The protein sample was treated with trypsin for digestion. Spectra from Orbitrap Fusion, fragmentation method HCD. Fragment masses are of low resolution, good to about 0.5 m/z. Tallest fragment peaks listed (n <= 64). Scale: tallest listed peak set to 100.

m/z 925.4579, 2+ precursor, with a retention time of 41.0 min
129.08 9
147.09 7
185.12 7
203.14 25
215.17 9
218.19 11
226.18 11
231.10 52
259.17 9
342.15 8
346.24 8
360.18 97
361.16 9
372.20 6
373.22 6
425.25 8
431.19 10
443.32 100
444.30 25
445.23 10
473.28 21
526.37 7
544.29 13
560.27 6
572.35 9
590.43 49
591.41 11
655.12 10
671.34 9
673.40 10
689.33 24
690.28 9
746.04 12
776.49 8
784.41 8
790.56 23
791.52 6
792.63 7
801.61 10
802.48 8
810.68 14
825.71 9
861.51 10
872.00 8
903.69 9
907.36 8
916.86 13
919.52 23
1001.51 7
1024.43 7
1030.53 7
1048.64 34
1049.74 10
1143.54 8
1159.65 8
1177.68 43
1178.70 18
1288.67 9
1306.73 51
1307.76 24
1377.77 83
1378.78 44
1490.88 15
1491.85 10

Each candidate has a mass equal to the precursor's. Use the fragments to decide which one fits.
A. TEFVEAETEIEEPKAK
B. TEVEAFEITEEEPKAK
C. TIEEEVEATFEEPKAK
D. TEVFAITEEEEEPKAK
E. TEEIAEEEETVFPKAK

E; TEEIAEEEETVFPKAK. Number of matched b and y ions: 8 for A, 8 for B, 9 for C, 8 for D and 21 for E.

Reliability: firm
Peak labels: y1-H2O at 129.08, y1 at 147.09, a2 at 203.14, y2 at 218.19, b2 at 231.10, b3-H2O at 342.15, y3 at 346.24, b3 at 360.18, b3 isotope at 361.16, y4-H2O at 425.25, y4 at 443.32, y4 isotope at 444.30, b4 at 473.28, b5-H2O at 526.37, b5 at 544.29, y5-H2O at 572.35, y5 at 590.43, y5 isotope at 591.41, b6 at 673.40, y12++ or y6 at 689.33, y13++ at 746.04, b7-H2O at 784.41, y7 at 790.56, y7 isotope at 791.52, y14-H2O++ at 801.61, y14++ at 810.68, y8 at 919.52, y9-H2O at 1030.53, y9 at 1048.64, y9 isotope at 1049.74, b10-H2O at 1143.54, y10-H2O at 1159.65, y10 at 1177.68, y10 isotope at 1178.70, y11-H2O at 1288.67, y11 at 1306.73, y11 isotope at 1307.76, y12 at 1377.77, y12 isotope at 1378.78, y13 at 1490.88, y13 isotope at 1491.85